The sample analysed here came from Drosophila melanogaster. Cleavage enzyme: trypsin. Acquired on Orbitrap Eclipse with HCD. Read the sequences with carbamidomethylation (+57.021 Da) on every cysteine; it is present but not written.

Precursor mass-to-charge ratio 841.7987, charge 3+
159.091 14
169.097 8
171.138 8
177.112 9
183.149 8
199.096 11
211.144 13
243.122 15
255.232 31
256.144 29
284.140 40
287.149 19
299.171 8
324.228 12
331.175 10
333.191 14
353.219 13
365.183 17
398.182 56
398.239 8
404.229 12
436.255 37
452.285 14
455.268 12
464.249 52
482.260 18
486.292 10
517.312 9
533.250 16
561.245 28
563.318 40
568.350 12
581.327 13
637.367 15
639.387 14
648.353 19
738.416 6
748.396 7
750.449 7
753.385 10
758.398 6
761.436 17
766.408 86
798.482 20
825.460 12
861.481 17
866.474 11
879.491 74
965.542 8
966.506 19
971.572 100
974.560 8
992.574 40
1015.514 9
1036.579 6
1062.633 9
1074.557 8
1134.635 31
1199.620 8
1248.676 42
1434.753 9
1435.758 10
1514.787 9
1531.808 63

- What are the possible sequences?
  EPVGVVGQIIPWNYPLLMLAWK
Chance of being right: 0.99

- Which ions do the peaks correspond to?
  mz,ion
159.091,W immonium
183.149,internal IP-CO
211.144,internal IP
256.144,internal PW-CO
284.140,internal PW
299.171,internal GQI
324.228,internal IIP
333.191,y2
353.219,internal PVGV
365.183,b4-H2O
398.182,internal PWN
398.239,internal VGQI
404.229,y3
452.285,internal QIIP
455.268,internal PLLM
464.249,b5-H2O
482.260,b5
486.292,y8++
517.312,y4
561.245,internal PWNY
563.318,b6-H2O
568.350,internal PLLML
581.327,b6
639.387,internal PLLMLA
648.353,y5
738.416,a8
748.396,b8-H2O
761.436,y6
766.408,b8
861.481,b9-H2O
879.491,b9
971.572,y8
974.560,b10-H2O
992.574,b10
1134.635,y9
1248.676,y10
1434.753,y11
1435.758,y11 isotope
1514.787,y12-NH3
1531.808,y12

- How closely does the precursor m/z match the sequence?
  -0.7 ppm, based on a calculated m/z of 841.7993.

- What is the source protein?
  Uncharacterized protein, isoform B (CT19744, A0A0B4K6I6), residues 169 to 190 (other genes whose proteins hold it: 2).

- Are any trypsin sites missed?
  None.